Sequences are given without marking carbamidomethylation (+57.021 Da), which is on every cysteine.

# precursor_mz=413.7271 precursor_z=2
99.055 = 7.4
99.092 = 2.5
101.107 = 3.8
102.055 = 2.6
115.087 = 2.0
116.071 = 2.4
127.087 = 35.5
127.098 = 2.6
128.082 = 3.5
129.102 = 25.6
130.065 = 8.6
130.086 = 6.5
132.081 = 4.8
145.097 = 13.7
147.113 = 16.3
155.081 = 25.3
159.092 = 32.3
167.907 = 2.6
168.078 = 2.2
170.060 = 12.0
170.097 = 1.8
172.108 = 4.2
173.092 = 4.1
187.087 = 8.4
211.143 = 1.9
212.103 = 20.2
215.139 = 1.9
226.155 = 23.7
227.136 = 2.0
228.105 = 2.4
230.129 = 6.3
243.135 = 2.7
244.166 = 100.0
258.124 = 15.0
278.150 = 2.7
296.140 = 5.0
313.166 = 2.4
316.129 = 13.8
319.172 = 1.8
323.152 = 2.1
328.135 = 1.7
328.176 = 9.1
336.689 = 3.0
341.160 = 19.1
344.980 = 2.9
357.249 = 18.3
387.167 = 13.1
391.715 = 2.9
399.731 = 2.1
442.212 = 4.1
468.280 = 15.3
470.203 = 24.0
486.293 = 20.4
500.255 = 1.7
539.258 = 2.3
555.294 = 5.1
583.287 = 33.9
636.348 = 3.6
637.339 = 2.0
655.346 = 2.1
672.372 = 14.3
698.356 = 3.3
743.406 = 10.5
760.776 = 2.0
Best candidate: T(-18.01)AWELPK (probable)
Error: +1.4 ppm
Explained intensity: 78%
Protein: Mitogen-activated protein kinase 13 (MAPK13, O15264)
Position in protein: 17-23
Protein's organism: Homo sapiens
Residues the ladder does not order: none
What each peak is:
99.055 = 7.4 "n/a"
99.092 = 2.5 "n/a"
101.107 = 3.8 "imm K"
102.055 = 2.6 "imm E"
115.087 = 2.0 "n/a"
116.071 = 2.4 "n/a"
127.087 = 35.5 "a2"
127.098 = 2.6 "n/a"
128.082 = 3.5 "n/a"
129.102 = 25.6 "y1-H2O"
130.065 = 8.6 "n/a"
130.086 = 6.5 "y1-NH3"
132.081 = 4.8 "n/a"
145.097 = 13.7 "n/a"
147.113 = 16.3 "y1"
155.081 = 25.3 "b2"
159.092 = 32.3 "imm W"
167.907 = 2.6 "n/a"
168.078 = 2.2 "n/a"
170.060 = 12.0 "n/a"
170.097 = 1.8 "n/a"
172.108 = 4.2 "n/a"
173.092 = 4.1 "n/a"
187.087 = 8.4 "n/a"
211.143 = 1.9 "int. LP"
212.103 = 20.2 "n/a"
215.139 = 1.9 "int. EL-CO"
226.155 = 23.7 "y2-H2O"
227.136 = 2.0 "y2-NH3"
228.105 = 2.4 "n/a"
230.129 = 6.3 "int. AW-CO"
243.135 = 2.7 "int. EL"
244.166 = 100.0 "y2"
258.124 = 15.0 "int. AW"
278.150 = 2.7 "n/a"
296.140 = 5.0 "n/a"
313.166 = 2.4 "a3"
316.129 = 13.8 "int. WE"
319.172 = 1.8 "n/a"
323.152 = 2.1 "b3-H2O"
328.135 = 1.7 "n/a"
328.176 = 9.1 "y5-NH3²⁺"
336.689 = 3.0 "y5²⁺"
341.160 = 19.1 "b3"
344.980 = 2.9 "n/a"
357.249 = 18.3 "y3"
387.167 = 13.1 "int. AWE"
391.715 = 2.9 "n/a"
399.731 = 2.1 "n/a"
442.212 = 4.1 "n/a"
468.280 = 15.3 "y4-H2O"
470.203 = 24.0 "b4"
486.293 = 20.4 "y4"
500.255 = 1.7 "n/a"
539.258 = 2.3 "n/a"
555.294 = 5.1 "a5"
583.287 = 33.9 "b5"
636.348 = 3.6 "n/a"
637.339 = 2.0 "n/a"
655.346 = 2.1 "y5-NH3"
672.372 = 14.3 "y5"
698.356 = 3.3 "n/a"
743.406 = 10.5 "y6"
760.776 = 2.0 "n/a"

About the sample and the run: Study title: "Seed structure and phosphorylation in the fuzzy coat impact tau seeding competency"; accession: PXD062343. Source species: Homo sapiens. Sample conditions: treatment: GSK3 beta + SAPK4 (MAPK13) + CK1 delta kinases. Cleaved with trypsin. Spectra from Orbitrap Exploris 480, fragmentation method HCD.